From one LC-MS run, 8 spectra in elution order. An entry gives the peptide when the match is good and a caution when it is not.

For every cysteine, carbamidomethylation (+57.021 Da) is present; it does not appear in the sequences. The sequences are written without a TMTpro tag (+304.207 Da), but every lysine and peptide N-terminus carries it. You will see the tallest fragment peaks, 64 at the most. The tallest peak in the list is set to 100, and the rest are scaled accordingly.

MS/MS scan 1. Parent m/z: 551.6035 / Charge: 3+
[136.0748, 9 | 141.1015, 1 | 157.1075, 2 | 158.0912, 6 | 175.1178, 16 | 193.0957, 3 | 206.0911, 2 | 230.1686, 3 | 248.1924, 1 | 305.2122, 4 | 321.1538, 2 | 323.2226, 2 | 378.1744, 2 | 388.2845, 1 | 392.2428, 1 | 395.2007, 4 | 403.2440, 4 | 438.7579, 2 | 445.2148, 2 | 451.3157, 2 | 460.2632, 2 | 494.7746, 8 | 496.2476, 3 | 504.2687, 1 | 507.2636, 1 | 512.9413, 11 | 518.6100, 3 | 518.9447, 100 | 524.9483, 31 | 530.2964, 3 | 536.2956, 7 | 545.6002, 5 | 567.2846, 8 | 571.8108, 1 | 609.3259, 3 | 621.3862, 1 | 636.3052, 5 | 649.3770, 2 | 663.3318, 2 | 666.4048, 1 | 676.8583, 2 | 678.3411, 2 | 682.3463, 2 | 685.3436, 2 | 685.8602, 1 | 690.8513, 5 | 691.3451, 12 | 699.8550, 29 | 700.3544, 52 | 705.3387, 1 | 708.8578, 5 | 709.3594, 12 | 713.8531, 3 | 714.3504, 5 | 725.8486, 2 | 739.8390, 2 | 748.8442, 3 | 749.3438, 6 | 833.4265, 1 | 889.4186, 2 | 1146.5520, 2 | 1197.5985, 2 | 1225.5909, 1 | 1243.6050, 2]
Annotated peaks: 136.07 immonium Y; 157.11 y1-H2O; 158.09 y1-NH3; 175.12 y1; 305.21 intact tag; 321.15 y2-NH3; 378.17 y3-NH3; 392.24 b1; 395.20 y3; 403.24 b5^2; 460.26 b6^2; 494.77 b7-H3PO4^2; 496.25 y4; 518.94 prec-H3PO4^3; 530.30 b8-H3PO4^2; 536.30 b3; 545.60 prec-H2O^3; 567.28 y5; 609.33 b10-H3PO4^2; 621.39 a4; 636.31 y6-H3PO4; 649.38 b4; 690.85 b11-H3PO4^2; 739.84 b11^2
Proposed sequence: SSGLRNS(ph)ATGYR (very high, 99%)
PTMs: phosphorylation on S7; Backbone bonds with an ion: 9 of 11; Protein match: Leucyl-cystinyl aminopeptidase (LNPEP, Q9UIQ6); Species: Homo sapiens; Neutral mass: 1651.789 Da

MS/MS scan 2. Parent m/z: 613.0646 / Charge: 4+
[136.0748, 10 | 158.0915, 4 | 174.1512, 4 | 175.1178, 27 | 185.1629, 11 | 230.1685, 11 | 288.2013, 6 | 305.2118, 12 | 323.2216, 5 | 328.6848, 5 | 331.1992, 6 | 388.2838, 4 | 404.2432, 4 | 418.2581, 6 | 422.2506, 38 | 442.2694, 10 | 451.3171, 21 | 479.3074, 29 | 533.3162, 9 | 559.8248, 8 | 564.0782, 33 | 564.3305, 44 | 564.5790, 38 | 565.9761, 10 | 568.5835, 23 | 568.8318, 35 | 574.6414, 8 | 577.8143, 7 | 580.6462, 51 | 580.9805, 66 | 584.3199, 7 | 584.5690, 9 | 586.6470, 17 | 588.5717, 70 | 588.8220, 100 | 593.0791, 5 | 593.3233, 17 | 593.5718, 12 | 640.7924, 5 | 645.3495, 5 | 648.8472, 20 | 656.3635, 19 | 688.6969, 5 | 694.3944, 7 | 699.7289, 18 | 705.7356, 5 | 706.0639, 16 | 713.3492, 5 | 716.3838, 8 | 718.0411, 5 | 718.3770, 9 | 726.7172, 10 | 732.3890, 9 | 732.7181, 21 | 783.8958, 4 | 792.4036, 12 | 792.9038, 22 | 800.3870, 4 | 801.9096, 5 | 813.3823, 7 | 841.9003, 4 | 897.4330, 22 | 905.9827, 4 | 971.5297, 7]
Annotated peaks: 158.09 y1-NH3; 175.12 y1; 288.20 y2; 305.21 intact tag; 328.68 b3^2; 442.27 b1; 479.31 y6-H3PO4^2; 588.57 prec-H3PO4^4; 588.82 prec-H3PO4^4 M+1; 648.85 b9-H3PO4^2; 656.36 b3
Proposed sequence: HVDSLSQRS(ph)PKAS(ph)LR (moderate, 75%); or HVDSLS(ph)QRSPKAS(ph)LR (very low, 5%); or HVDS(ph)LSQRSPKAS(ph)LR (very low, 5%)
The doubt is over which residue is modified.
Protein match: Septin-9 (SEPTIN9, Q9UHD8); Species: Homo sapiens; Neutral mass: 2448.229 Da

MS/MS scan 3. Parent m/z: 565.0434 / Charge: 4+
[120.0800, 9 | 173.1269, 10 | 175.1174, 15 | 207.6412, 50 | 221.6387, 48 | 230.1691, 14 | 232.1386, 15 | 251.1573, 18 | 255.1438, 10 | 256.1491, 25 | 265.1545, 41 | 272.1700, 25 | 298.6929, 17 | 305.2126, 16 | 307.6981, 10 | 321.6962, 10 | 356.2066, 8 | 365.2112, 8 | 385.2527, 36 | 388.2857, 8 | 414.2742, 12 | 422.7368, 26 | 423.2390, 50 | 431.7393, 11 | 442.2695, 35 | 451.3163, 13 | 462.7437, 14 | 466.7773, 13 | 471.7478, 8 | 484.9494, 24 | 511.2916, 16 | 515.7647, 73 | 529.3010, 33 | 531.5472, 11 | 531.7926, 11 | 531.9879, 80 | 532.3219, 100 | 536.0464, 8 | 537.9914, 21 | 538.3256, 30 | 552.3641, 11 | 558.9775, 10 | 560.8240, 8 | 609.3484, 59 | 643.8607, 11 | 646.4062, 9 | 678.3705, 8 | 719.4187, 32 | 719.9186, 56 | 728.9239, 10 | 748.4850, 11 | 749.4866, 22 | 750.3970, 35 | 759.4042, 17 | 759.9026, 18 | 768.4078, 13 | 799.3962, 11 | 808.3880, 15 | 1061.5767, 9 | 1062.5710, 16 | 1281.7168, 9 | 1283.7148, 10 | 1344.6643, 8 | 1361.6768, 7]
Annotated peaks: 175.12 y1; 221.64 b1^2; 255.14 y2-NH3; 256.15 b2-H2O^2; 265.15 b2^2; 272.17 y2; 305.21 intact tag; 321.70 b3^2; 356.21 b4-H2O^2; 365.21 b4^2; 385.25 y3; 414.27 a1; 442.27 b1; 471.75 b7-H3PO4^2; 511.29 b2-H2O; 529.30 b2; 560.82 y7^2; 609.35 y8^2; 643.86 y9-H3PO4^2; 759.40 y12-H3PO4^2; 759.90 y12-H3PO4^2 M+1; 808.39 y12^2
Proposed sequence: HSLSGSS(ph)PGMKDIPR (high, 85%); or HSLSGS(ph)SPGMKDIPR (very low, 5%); or HSLS(ph)GSSPGMKDIPR (very low, 5%)
The doubt is over which residue is modified.
PTMs: phosphorylation on S7; Backbone bonds with an ion: 9 of 14; Neutral mass: 2256.144 Da

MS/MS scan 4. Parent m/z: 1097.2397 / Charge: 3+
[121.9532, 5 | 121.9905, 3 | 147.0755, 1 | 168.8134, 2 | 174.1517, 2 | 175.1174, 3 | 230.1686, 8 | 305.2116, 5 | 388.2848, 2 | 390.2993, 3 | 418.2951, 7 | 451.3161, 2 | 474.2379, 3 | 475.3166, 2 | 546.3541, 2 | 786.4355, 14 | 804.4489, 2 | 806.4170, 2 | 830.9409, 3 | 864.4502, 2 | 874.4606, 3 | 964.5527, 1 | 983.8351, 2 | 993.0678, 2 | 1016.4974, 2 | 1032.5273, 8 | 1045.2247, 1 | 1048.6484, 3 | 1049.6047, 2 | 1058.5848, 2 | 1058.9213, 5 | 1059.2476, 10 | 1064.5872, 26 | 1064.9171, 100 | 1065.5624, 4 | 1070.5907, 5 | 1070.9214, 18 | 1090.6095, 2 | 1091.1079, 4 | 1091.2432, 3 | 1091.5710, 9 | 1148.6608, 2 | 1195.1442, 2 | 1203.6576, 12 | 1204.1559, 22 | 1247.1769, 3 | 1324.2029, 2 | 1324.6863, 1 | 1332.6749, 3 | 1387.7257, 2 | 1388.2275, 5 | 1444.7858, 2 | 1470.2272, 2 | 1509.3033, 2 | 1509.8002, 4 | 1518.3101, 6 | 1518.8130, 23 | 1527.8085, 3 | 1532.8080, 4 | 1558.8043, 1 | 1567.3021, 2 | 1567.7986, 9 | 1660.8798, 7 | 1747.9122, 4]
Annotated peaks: 175.12 y1; 305.21 intact tag; 390.30 a1; 418.30 b1; 474.24 y4; 475.32 b2; 546.35 b3; 786.44 b7-H3PO4; 806.42 b11-H2O^2; 830.94 y12^2; 874.46 y13^2; 1064.59 prec-H3PO4^3; 1090.61 y14^2; 1091.11 y14^2 M+1; 1091.24 prec-H2O^3; 1091.57 prec-NH3^3; 1148.66 y7; 1195.14 y16-NH3^2; 1203.66 y16^2; 1204.16 y16^2 M+1; 1387.73 y22-H3PO4^2; 1388.23 y22-H3PO4^2 M+1; 1509.30 b22-H3PO4^2; 1509.80 b22-H3PO4^2 M+1; 1660.88 y12; 1747.91 y13
Proposed sequence: LGAGGGS(ph)PEKSPSAQELKEQGNR (high, 90%)
PTMs: phosphorylation on S7; Backbone bonds with an ion: 10 of 22; Protein match: E3 ubiquitin-protein ligase CHIP (STUB1, Q9UNE7); Species: Homo sapiens; Neutral mass: 3288.697 Da

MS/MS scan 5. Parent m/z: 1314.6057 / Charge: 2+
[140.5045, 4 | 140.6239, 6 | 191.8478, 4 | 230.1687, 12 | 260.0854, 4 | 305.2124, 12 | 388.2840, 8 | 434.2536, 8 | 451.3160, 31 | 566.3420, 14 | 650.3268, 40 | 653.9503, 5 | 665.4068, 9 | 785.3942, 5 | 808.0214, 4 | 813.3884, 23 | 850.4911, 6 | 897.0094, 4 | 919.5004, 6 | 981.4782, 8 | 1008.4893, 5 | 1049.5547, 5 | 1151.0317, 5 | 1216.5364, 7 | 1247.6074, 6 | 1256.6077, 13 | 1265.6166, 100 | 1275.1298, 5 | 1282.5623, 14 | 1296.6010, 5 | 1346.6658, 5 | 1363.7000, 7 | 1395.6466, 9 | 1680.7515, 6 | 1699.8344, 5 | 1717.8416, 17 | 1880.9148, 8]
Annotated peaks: 305.21 intact tag; 434.25 b1; 451.32 y1; 566.34 y2; 650.33 b3; 665.41 y3; 785.39 a4; 813.39 b4; 850.49 y5; 981.48 b6; 1216.54 y8-NH3; 1265.62 prec-H3PO4^2; 1282.56 b9; 1363.70 y10-H3PO4; 1395.65 b10; 1680.75 b13-H3PO4; 1717.84 y14-H3PO4; 1880.91 y15-H3PO4
Proposed sequence: ETDYPAGEDLSES(ph)GQVDK (high, 90%); or ETDYPAGEDLS(ph)ESGQVDK (very low, 10%)
The doubt is over which residue is modified.
PTMs: phosphorylation on S13; Backbone bonds with an ion: 10 of 17; Protein match: C-Jun-amino-terminal kinase-interacting protein 4 (SPAG9, O60271); Species: Homo sapiens; Neutral mass: 2627.197 Da

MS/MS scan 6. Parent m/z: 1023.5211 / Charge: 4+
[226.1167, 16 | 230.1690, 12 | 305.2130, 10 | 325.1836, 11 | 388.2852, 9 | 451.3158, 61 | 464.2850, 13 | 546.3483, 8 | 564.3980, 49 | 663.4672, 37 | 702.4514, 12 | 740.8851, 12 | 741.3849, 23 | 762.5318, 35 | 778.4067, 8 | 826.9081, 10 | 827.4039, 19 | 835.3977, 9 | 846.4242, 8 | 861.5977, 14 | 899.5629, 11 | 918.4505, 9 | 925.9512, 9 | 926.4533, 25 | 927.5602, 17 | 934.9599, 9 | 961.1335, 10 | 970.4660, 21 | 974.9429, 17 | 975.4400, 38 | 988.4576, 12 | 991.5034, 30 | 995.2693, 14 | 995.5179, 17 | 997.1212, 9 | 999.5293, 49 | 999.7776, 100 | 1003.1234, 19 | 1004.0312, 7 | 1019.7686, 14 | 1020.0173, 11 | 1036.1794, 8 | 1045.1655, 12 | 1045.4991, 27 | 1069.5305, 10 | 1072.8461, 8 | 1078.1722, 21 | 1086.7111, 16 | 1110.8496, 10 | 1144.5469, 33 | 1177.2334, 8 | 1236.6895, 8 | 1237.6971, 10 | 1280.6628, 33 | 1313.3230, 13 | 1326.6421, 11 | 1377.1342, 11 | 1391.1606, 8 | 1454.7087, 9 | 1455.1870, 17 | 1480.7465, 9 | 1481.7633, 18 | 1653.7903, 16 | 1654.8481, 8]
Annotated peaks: 305.21 intact tag; 325.18 internal PQV; 451.32 y1; 464.29 b5^2; 564.40 y2; 663.47 y3; 702.45 b3; 740.89 b10^2; 762.53 y4; 826.91 b12^2; 835.40 b16^3; 861.60 y5; 899.56 a5; 927.56 b5; 1086.71 y7; 1236.69 b8; 1237.70 b8 M+1; 1480.75 b10
Proposed sequence: RIQPQPPDEDGDHS(ph)DKEDEQPQVVVLK (high, 90%)
PTMs: phosphorylation on S14; Backbone bonds with an ion: 12 of 26; Protein match: Uncharacterized protein KIAA1143 (KIAA1143, Q96AT1); Species: Homo sapiens; Neutral mass: 4090.055 Da

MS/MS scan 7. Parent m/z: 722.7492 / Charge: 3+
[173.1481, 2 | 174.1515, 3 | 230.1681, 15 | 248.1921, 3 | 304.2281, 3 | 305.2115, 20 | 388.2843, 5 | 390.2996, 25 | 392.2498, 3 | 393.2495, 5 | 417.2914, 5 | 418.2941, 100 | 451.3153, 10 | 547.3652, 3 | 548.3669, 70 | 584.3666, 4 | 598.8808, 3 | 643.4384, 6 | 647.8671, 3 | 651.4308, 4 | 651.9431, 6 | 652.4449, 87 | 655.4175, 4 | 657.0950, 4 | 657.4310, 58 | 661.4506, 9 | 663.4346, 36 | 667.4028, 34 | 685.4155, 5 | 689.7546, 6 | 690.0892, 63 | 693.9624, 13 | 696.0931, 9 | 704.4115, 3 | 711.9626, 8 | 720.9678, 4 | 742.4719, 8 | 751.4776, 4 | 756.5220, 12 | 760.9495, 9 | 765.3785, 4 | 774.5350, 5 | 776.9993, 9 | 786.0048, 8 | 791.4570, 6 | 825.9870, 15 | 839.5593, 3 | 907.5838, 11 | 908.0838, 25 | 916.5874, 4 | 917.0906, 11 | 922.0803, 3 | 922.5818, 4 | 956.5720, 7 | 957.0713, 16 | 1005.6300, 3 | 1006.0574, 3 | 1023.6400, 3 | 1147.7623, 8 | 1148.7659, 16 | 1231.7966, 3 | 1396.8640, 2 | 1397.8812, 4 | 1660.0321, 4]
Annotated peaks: 305.21 intact tag; 390.30 a1; 418.29 b1; 451.32 y1; 548.37 y2; 584.37 b3-H3PO4; 643.44 y3-H2O; 647.87 b6-H3PO4^2; 652.44 y6^2; 661.45 y3; 690.09 prec-H3PO4^3; 693.96 y7-H3PO4^2; 704.41 b7-H3PO4^2; 756.52 y4-H2O; 760.95 b8-H3PO4^2; 765.38 b4-H3PO4; 774.54 y4; 825.99 y9-H3PO4^2
Proposed sequence: IPS(ph)T(ph)PKLIPK (very high, 99%)
PTMs: phosphorylation on S3 and phosphorylation on T4; Backbone bonds with an ion: 6 of 9; Protein match: Echinoderm microtubule-associated protein-like 4 (EML4, Q9HC35); Species: Homo sapiens; Neutral mass: 2165.226 Da

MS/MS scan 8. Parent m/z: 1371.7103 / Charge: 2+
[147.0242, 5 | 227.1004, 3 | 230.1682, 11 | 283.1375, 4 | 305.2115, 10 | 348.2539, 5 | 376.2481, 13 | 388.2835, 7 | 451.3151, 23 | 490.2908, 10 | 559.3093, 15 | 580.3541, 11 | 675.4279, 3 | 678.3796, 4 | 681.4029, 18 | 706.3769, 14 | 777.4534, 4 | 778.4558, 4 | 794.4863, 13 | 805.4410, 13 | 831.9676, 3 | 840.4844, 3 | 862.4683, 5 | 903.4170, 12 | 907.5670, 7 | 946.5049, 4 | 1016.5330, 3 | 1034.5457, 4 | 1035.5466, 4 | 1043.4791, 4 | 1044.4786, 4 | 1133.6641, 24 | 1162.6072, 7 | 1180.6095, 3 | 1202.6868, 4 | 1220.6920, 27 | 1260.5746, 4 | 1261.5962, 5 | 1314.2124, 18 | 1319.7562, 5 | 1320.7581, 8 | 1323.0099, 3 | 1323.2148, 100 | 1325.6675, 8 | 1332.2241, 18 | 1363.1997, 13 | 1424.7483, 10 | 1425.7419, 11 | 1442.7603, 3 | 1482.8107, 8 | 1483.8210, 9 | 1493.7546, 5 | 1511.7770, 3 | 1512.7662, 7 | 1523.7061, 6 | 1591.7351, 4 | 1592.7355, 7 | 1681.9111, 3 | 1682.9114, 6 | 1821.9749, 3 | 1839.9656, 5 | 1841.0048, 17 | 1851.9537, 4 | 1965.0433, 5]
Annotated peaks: 227.10 internal PE; 305.21 intact tag; 348.25 a1; 376.25 b1; 451.32 y1; 490.29 b2; 559.31 b3-H3PO4; 580.35 y2; 681.40 y3; 706.38 b4-H3PO4; 777.45 y4-NH3; 794.49 y4; 805.44 b5-H3PO4; 862.47 b6-H3PO4; 903.42 b5; 907.57 y5; 1034.55 b8-H3PO4; 1035.55 b8-H3PO4 M+1; 1043.48 b7-H2O; 1044.48 b7-H2O M+1; 1133.66 y7; 1162.61 b9-H3PO4; 1202.69 y8-H2O; 1220.69 y8; 1260.57 b9; 1319.76 y9; 1325.67 b10-H3PO4; 1363.20 prec-NH3^2; 1424.75 b11-H3PO4; 1425.74 b11-H3PO4 M+1; 1482.81 y10; 1483.82 y10 M+1; 1511.78 b12-H3PO4; 1591.74 b12-H2O; 1592.74 b12-H2O M+1; 1681.91 y12; 1682.91 y12 M+1; 1821.97 y14-H2O; 1839.97 y14
Proposed sequence: ANS(ph)FVGTAQYVSPELLTEK (very high, 99%)
PTMs: phosphorylation on S3; Backbone bonds with an ion: 13 of 18; Neutral mass: 2741.406 Da

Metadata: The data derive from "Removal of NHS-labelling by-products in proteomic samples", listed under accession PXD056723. Organisms in this study: Homo sapiens and Bos taurus. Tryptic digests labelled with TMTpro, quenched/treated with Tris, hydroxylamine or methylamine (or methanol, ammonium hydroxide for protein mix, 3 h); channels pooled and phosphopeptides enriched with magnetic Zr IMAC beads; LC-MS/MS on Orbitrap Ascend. Experimental condition: strain: Expi293; material: cell line tryptic peptides; treatment: pooled quench conditions; extract: phosphopeptide enriched (Zr IMAC); pooled channels: Tris, hydroxylamine, methylamine quench. The proteins underwent trypsin digestion. The instrument in this experiment was Orbitrap Ascend; ions were fragmented by HCD.